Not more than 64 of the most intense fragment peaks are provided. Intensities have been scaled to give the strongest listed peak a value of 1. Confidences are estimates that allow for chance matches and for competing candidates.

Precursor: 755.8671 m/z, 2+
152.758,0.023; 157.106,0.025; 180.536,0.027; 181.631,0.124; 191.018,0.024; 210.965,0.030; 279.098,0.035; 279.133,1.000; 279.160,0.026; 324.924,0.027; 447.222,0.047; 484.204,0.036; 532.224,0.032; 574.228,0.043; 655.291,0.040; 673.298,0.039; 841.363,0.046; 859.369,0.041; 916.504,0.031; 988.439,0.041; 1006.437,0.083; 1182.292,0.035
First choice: IDESEVGEFIIPY (confidence 0.90)
Formula: C70H103N13O24; Calculated mass: 1509.7239 Da; Explained intensity: 74%; Source protein: Dipeptidyl aminopeptidase B (DAP2, P18962); Organism: Saccharomyces cerevisiae; Neutral mass: 1509.720 Da; Residues whose order the peaks leave open: I1-E5, G7-E8, P12-Y13
Annotated peaks: y2 (279.133) | int. GEFI (447.222) | b5 (574.228) | b6-H2O (655.291) | b6 (673.298) | b8-H2O (841.363) | b8 (859.369) | b9-H2O (988.439) | b9 (1006.437)

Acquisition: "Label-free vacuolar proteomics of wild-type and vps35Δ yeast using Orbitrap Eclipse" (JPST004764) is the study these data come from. Species of origin: Saccharomyces cerevisiae. The sample: strain: BY4741; material: isolated vacuoles; genotype: wild type; time: stationary phase. Proteolysis: trypsin. Fragmentation: HCD; instrument: Orbitrap Eclipse.